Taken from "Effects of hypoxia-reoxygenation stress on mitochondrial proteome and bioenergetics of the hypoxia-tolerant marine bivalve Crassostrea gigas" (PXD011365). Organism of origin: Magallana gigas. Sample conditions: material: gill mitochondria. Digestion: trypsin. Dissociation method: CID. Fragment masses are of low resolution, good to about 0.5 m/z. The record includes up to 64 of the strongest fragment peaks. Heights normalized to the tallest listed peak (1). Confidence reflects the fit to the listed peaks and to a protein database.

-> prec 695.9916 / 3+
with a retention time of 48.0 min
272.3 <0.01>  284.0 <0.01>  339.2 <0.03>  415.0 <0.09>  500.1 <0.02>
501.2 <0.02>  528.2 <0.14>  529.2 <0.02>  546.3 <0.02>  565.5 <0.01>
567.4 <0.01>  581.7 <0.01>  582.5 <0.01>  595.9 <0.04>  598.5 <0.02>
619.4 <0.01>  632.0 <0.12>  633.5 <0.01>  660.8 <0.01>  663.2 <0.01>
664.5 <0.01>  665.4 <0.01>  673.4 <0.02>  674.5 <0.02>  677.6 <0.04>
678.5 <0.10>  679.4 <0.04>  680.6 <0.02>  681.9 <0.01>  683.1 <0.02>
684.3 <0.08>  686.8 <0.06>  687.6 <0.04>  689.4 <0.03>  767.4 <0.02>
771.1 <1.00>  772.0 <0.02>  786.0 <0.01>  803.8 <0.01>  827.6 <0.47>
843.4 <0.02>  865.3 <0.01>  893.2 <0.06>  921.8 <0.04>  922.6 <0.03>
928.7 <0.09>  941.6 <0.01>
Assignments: 632.0 [y11^2] | 689.4 [y12^2 +D] | 771.1 [y13^2 +Y] | 827.6 [y14^2 +L] | 893.2 [y15^2 +M] | 595.9 [y15^3] | 928.7 [y16^2 +A] | 415.0 [b4-18] | 528.2 [b5-18 or y4-17]
Candidate peptides:
1. ETAMLYDPVMSSESNKQR - very likely, 90%
Theoretical neutral mass: 2084.9507 Da; Precursor error: +1.1 ppm; Intensity explained: 70%; Bonds covered: 6 of 17; Stretches of unproven order: E1-T2, P8-R18